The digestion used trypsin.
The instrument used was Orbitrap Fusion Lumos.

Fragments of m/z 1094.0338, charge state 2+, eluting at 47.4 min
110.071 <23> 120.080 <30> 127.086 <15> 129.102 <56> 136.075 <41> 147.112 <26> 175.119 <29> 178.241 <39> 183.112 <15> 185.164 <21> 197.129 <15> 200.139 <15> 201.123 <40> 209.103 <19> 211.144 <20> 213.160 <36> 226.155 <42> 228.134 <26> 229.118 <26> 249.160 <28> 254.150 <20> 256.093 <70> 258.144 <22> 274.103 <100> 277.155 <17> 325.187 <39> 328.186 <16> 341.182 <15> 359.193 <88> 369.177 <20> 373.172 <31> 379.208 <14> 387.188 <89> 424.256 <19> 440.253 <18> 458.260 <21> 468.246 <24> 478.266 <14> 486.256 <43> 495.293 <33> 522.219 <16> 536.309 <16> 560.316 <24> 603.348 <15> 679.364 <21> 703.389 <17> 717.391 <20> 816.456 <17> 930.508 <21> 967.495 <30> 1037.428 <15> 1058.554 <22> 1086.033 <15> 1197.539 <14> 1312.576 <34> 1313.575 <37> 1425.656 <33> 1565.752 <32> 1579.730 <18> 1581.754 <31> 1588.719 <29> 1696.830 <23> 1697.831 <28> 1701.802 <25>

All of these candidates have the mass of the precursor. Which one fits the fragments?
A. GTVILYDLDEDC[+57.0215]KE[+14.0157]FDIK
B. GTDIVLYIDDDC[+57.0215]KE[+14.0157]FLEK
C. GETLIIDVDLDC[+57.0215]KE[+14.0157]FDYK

Answer: B
b and y ions that find a matching peak: 5 for A, 12 for B and 1 for C.

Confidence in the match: very likely, 90%
Fragment assignments:
| m/z | ion |
|---|---|
| 147.11 | y1 |
| 536.31 | y4 |
| 679.36 | y5 |
| 967.50 | y7 |
| 1197.54 | y9 |
| 1312.58 | y10 |
| 1425.66 | y11 |
| 1588.72 | y12 |
| 1701.80 | y13 |
| 274.10 | b3 |
| 387.19 | b4 |
| 486.26 | b5 |
| 129.10 | y1-H2O |
| 258.14 | y2-H2O |
| 256.09 | b3-H2O |
| 369.18 | b4-H2O |
| 468.25 | b5-H2O |
| 359.19 | a4 |
| 458.26 | a5 |
| 328.19 | internal-DIV |
| 120.08 | F immonium |
| 136.08 | Y immonium |
| 1313.58 | y10 M+1 |